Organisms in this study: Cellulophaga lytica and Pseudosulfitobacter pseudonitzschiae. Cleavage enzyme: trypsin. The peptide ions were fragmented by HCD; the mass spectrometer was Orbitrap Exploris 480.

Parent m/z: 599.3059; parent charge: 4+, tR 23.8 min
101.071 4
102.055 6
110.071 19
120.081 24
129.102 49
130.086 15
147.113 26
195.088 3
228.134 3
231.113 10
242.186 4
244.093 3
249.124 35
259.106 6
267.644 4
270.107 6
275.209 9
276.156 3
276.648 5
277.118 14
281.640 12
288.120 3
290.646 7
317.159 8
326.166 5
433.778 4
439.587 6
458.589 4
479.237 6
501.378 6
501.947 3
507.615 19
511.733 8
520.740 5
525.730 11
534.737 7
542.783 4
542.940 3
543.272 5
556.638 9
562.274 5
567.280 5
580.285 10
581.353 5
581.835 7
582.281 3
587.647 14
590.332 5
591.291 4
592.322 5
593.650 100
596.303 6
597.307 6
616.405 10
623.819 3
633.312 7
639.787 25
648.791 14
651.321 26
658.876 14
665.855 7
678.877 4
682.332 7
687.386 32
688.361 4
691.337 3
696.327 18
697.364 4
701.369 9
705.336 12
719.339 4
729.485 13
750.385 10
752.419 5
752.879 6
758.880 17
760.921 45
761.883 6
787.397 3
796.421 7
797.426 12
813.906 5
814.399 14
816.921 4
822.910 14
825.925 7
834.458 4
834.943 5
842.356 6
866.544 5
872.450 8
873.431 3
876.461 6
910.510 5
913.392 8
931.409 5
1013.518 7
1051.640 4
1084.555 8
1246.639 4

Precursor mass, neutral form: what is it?
M = (m/z − 1.00728) × 4 = 2393.194 Da.

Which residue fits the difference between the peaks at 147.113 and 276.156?
The gap is 129.043, which matches glutamate (E), residue mass 129.043.

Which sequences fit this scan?
HVQNTAVQDAFVAHTNWAKEK (secure, 98%)

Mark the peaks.
101.071: imm Q | 102.055: imm E | 110.071: imm H | 120.081: imm F | 129.102: y1-H2O | 130.086: y1-NH3 | 147.113: y1 | 231.113: b4-H2O 2+ | 276.156: y2 | 281.640: b5-H2O 2+ | 290.646: b5 2+ | 317.159: b6-H2O 2+ | 326.166: b6 2+ | 479.237: b4 | 542.783: y9 2+ | 562.274: b5-H2O | 580.285: b5 | 592.322: y10 2+ | 633.312: b6-H2O | 651.321: b6 | 665.855: y11 2+ | 701.369: y12 2+ | 750.385: b7 | 758.880: y13 2+ | 813.906: y14-H2O 2+ | 814.399: y14-NH3 2+ | 822.910: y14 2+ | 872.450: y15 2+ | 876.461: y7 | 1013.518: y8 | 1084.555: y9
Likely interfering peptide: EFFGHQNAHIDLLKK, charge 3, m/z 599.65; its peaks: 275.209: y2 | 277.118: b2 | 501.378: y4 | 616.405: y5 | 729.485: y6 | 866.544: y7 | 931.409: b8